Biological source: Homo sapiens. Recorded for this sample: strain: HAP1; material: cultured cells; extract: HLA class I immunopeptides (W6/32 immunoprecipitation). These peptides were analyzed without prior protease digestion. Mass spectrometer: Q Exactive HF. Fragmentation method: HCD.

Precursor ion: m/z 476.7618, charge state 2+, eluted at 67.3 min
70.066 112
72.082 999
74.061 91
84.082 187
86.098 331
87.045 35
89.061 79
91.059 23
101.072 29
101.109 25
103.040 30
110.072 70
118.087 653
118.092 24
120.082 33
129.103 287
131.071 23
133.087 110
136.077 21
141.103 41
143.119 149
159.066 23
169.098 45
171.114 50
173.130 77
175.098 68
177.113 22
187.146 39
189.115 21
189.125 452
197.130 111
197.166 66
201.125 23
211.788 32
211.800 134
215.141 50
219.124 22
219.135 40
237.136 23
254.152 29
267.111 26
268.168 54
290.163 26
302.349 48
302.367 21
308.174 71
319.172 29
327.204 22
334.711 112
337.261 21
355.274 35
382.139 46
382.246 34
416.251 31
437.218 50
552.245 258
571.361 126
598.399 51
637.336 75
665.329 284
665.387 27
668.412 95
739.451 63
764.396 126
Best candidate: AVHEDIVAV
Confidence: 99%
Lower-ranked matches: none found
Modified residues: none
Calculated monoisotopic mass: 951.5025 Da
Explained intensity: 58%
Bond coverage: 7 of 8
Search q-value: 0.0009
Protein: Exosome complex exonuclease RRP44 (DIS3, Q9Y2L1)
Organism: Homo sapiens
Stretches of unproven order: A1-V2
Fragment assignments: imm. V 72.082, imm. L/I 86.098, imm. H 110.072, y1 118.087, a2 143.119, b2 171.114, y2 189.125, VH internal 237.136, HE internal 267.111, b3-H2O 290.163, b3 308.174, HED internal 382.139, b4 437.218, b5 552.245, a6 637.336, b6 665.329, b7 764.396